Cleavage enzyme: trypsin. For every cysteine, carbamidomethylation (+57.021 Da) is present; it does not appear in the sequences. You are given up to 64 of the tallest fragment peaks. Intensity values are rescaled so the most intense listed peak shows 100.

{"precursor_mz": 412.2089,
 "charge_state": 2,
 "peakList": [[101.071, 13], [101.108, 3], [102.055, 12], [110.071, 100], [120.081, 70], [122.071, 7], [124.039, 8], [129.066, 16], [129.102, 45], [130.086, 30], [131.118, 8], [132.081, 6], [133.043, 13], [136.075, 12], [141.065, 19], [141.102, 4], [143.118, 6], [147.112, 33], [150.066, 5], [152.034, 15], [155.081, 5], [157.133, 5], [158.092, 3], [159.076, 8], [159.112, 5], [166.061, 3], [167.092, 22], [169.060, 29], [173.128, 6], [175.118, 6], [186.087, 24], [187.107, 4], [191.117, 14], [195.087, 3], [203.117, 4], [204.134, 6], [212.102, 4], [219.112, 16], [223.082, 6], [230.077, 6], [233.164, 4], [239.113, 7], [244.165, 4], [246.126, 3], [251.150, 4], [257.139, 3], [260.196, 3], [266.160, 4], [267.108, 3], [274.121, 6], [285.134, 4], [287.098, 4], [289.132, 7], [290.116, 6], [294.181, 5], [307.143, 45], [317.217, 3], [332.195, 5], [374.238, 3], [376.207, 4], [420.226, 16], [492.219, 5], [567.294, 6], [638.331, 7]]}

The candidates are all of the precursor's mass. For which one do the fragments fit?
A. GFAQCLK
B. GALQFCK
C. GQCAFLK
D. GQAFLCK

GQAFLCK, choice D. Matched b and y ions per candidate: 3 for A, 3 for B, 4 for C and 6 for D.

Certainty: 98%
Explained peaks: 101.071 [imm(Q)]; 101.108 [imm(K)]; 120.081 [imm(F)]; 129.102 [y1-H2O]; 130.086 [y1-NH3]; 133.043 [imm(C(cam))]; 147.112 [y1]; 158.092 [a2]; 169.060 [b2-NH3]; 186.087 [b2]; 239.113 [b3-H2O]; 289.132 [y2-H2O]; 290.116 [y2-NH3]; 307.143 [y2]; 332.195 [internal-AFL]; 420.226 [y3]; 567.294 [y4]; 638.331 [y5]